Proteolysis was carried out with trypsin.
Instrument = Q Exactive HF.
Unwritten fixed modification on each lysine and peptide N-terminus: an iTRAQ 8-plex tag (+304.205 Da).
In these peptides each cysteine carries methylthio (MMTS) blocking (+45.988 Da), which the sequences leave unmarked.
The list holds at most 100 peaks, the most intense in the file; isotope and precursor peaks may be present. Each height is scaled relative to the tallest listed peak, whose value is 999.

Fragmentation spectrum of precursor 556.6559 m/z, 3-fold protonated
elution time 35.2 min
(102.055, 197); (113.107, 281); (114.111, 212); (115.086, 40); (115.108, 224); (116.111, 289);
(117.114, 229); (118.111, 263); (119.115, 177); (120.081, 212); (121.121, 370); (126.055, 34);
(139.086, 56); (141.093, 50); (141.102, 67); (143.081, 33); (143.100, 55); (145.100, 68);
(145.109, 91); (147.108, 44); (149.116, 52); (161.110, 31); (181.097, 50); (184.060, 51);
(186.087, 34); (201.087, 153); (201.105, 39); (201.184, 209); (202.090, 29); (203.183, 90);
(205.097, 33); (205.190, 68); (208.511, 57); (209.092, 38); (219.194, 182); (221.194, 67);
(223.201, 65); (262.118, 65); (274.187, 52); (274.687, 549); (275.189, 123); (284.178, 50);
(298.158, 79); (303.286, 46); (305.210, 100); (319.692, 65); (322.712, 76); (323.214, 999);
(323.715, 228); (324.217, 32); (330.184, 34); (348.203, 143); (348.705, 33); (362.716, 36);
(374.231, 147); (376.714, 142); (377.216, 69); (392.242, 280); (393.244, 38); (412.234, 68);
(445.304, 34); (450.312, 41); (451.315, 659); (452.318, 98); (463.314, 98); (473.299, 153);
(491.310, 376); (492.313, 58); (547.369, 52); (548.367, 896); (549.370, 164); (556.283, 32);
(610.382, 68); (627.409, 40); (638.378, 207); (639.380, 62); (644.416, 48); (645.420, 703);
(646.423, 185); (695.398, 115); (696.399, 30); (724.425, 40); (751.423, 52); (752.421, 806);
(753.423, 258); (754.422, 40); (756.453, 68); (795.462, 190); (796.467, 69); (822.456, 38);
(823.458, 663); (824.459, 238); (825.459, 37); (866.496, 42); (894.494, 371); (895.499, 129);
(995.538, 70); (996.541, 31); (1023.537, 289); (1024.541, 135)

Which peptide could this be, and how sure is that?
1) SVFGGAAEPPK (confident, 99%)

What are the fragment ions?
102.055: immonium E; 113.107: reporter; 114.111: reporter; 115.086: int. AA-CO; 115.108: reporter; 116.111: reporter; 117.114: reporter; 118.111: reporter; 119.115: reporter; 121.121: reporter; 143.081: int. AA; 186.087: int. GGA; 201.087: int. AE; 202.090: int. AE 13C; 205.097: int. FG; 262.118: int. FGG; 274.687: y2(2+); 275.189: y2(2+) 13C; 305.210: intact tag; 323.214: y3(2+); 323.715: y3(2+) 13C; 324.217: y3(2+) 13C2; 392.242: b1; 393.244: b1 13C; 451.315: y1; 452.318: y1 13C; 463.314: a2; 473.299: b2-H2O; 491.310: b2; 492.313: b2 13C; 548.367: y2; 549.370: y2 13C; 610.382: a3; 627.409: y3-H2O; 638.378: b3; 639.380: b3 13C; 645.420: y3; 646.423: y3 13C; 695.398: b4; 696.399: b4 13C; 724.425: a5; 752.421: b5; 753.423: b5 13C; 754.422: b5 13C2; 756.453: y4-H2O; 795.462: a6; 796.467: a6 13C; 823.458: b6; 824.459: b6 13C; 825.459: b6 13C2; 866.496: a7; 894.494: b7; 895.499: b7 13C; 995.538: a8; 996.541: a8 13C; 1023.537: b8; 1024.541: b8 13C